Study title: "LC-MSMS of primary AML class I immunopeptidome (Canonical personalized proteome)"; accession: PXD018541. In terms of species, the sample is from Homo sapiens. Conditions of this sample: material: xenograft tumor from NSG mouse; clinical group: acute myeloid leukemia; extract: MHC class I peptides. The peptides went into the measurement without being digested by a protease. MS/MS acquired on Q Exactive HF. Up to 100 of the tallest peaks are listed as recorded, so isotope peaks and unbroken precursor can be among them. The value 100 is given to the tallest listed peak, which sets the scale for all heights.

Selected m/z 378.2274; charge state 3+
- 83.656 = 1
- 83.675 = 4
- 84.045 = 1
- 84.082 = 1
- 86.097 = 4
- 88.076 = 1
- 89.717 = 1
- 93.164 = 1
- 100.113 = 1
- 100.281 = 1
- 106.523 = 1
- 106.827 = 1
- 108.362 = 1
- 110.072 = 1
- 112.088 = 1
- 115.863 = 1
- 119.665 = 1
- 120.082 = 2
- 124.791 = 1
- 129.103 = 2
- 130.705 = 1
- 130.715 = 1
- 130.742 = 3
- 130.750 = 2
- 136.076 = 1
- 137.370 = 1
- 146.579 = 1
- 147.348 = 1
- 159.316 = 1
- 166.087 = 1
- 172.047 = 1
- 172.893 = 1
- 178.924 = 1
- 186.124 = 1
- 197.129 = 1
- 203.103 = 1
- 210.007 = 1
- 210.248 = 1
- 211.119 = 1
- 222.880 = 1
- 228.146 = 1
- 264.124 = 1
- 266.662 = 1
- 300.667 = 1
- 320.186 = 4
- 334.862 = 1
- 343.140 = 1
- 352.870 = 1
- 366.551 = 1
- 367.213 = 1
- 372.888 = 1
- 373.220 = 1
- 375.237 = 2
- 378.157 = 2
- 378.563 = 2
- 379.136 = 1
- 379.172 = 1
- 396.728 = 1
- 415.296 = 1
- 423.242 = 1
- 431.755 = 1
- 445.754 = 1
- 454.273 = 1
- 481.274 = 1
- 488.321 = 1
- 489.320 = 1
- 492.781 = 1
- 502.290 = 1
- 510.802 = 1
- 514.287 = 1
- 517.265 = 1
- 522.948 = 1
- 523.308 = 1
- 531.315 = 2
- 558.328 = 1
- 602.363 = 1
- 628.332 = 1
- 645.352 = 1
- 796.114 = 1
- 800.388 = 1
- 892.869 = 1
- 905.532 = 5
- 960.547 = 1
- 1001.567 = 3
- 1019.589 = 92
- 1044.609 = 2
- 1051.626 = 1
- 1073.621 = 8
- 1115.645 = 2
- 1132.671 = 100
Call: ARFRNISRI [85%]
Modified residues: none
Precursor mass error: -1.9 ppm
Share of listed intensity explained: 46%
Cleavages seen: 6 of 8
Precursor neutral mass: 1131.660 Da
Assignments: immonium L/I = 86.097, immonium R-NH3 = 112.088, immonium F = 120.082, b2-NH3 = 211.119, b2 = 228.146, y3 = 375.237, b7^2 = 423.242, y4 = 488.321, y4 M+1 = 489.320, b8-NH3^2 = 492.781, b4-NH3 = 514.287, b4 = 531.315, y5 = 602.363, b5-NH3 = 628.332, b5 = 645.352, y7 = 905.532, b8 = 1001.567, y8-NH3 = 1044.609, precursor = 1132.671